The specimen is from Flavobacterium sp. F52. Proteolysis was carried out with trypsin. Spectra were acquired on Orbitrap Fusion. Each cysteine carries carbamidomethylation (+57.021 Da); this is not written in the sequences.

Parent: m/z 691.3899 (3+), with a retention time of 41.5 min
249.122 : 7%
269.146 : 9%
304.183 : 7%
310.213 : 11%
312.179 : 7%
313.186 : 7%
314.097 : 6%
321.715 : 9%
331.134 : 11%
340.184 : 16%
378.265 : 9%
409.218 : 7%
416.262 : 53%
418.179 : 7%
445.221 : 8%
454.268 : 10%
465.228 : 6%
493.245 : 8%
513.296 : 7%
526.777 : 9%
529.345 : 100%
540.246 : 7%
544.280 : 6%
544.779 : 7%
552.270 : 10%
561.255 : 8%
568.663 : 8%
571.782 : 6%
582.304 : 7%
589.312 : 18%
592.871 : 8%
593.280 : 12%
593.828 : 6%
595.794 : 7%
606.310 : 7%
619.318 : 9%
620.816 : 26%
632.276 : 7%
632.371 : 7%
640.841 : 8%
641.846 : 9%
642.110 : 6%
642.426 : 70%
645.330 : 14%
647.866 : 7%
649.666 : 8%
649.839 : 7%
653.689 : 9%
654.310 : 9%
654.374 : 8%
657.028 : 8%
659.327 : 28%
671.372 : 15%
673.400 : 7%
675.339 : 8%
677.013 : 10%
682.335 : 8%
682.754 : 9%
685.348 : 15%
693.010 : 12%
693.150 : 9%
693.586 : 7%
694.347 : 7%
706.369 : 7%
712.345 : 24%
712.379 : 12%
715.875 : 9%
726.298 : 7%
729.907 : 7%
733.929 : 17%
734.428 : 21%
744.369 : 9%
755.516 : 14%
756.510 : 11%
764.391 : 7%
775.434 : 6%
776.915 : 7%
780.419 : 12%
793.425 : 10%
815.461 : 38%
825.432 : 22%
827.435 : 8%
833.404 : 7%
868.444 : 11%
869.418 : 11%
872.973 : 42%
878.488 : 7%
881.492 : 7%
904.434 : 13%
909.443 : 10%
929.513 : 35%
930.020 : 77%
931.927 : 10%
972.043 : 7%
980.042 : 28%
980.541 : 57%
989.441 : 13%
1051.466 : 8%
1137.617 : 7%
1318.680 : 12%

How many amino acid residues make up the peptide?
17 residues in total.

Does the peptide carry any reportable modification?
The answer is no.

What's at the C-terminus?
R, that is, arginine.

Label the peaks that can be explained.
b3-H2O+	310.213
y5++	321.715
y6++	378.265
y3+	416.262
y4+	529.345
b5+	606.310
y5+	642.426
b11++	659.327
b6-H2O+	685.348
int. PKLDEE	712.345
b12++	715.875
y12++	733.929
y12++ M+1	734.428
y6+	755.516
y13++	815.461
y14++	872.973
y15++	929.513
y15++ M+1	930.020
y16++	980.042
y16++ M+1	980.541

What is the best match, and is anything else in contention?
{"ITIDYPKLDEEILIIQR": "99%"}

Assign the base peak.
m/z 529.345 = y4+; the last 4 residues (IIQR), charge 1+.